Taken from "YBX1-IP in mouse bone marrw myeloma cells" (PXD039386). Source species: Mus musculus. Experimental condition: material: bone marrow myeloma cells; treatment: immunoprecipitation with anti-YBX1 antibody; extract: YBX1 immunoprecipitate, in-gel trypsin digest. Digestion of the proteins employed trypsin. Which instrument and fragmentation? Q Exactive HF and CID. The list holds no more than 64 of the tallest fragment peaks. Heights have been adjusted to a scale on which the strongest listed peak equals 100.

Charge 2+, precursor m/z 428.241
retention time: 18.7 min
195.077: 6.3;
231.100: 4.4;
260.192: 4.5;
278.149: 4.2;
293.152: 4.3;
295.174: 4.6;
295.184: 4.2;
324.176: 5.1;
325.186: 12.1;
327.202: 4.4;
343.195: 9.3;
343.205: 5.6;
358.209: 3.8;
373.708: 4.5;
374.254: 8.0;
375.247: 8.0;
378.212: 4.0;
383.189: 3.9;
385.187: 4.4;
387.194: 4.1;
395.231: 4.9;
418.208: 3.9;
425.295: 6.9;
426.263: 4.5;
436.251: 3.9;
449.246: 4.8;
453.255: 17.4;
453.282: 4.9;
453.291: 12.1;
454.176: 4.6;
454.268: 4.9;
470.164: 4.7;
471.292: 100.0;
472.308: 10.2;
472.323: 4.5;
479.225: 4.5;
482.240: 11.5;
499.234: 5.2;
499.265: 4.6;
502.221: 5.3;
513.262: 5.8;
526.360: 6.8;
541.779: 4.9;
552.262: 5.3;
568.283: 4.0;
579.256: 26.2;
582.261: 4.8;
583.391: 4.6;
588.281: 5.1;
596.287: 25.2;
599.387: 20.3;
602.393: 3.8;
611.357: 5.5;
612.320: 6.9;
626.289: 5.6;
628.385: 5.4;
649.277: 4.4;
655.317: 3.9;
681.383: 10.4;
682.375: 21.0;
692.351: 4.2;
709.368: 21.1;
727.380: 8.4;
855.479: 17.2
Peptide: C(pyrocam)IKPNLK
Certainty: 70%
Precursor neutral mass: 854.467 Da
Marked peaks: 471.29 y4, 579.26 b5-NH3, 596.29 b5, 709.37 b6, 599.39 y5, 855.48 precursor, 325.19 int(PNL), 482.24 b4, 454.27 y4-NH3, 453.28 y4-H2O, 260.19 y2, 385.19 b3, 692.35 b6-NH3